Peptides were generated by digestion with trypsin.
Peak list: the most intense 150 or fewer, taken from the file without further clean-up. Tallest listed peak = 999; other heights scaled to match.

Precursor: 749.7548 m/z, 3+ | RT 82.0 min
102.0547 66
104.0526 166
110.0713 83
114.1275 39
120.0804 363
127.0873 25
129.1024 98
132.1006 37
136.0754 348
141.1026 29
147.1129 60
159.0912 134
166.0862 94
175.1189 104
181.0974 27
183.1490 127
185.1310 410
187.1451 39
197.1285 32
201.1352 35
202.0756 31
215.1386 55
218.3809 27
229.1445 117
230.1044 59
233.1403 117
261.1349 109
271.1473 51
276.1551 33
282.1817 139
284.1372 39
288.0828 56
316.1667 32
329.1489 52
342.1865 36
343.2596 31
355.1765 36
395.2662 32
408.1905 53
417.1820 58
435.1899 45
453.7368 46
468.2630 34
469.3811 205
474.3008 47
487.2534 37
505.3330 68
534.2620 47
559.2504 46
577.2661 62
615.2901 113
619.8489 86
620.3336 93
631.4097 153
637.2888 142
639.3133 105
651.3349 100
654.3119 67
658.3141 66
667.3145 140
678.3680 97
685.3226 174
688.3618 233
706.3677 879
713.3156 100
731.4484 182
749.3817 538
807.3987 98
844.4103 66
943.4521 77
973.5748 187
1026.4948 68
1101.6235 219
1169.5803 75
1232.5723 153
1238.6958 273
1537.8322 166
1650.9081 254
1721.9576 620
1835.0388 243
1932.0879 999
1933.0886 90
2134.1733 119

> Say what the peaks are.
175.12 -> y1+ +R, 474.30 -> y4+ +SVL, 731.45 -> y7+ +GSL, 973.57 -> y9+ +IE, 1101.62 -> y10+ +Q, 1238.70 -> y11+ +H, 619.85 -> y11++, 1537.83 -> y14+ +EGL, 1650.91 -> y15+ +I, 1721.96 -> y16+ +A, 1835.04 -> y17+ +L, 1932.09 -> y18+ +P, 2134.17 -> y20+ +AM, 185.13 -> b2+ +IA, 316.17 -> b3+ +M, 229.14 -> y4-NH3++, 282.18 -> int(PLA), 342.19 -> int(MPL), 395.27 -> int(PLAI), 102.05 -> imm. E, 104.05 -> imm. M, 110.07 -> imm. H, 1933.09 -> y18+ isotope

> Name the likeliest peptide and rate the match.
IAMPLAIEGLHQIEGSLSVLR
ID confidence: high, 99%
Other candidates: none found

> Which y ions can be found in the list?
y1, y4, y7, y9, y10, y11, y14, y15, y16, y17, y18 and y20.

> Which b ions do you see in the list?
b2 and b3.

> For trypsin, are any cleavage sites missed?
None were missed.

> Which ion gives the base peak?
What appears at m/z 1932.0879 is y18+, namely the last 18 residues (PLAIEGLHQIEGSLSVLR), charge 1+.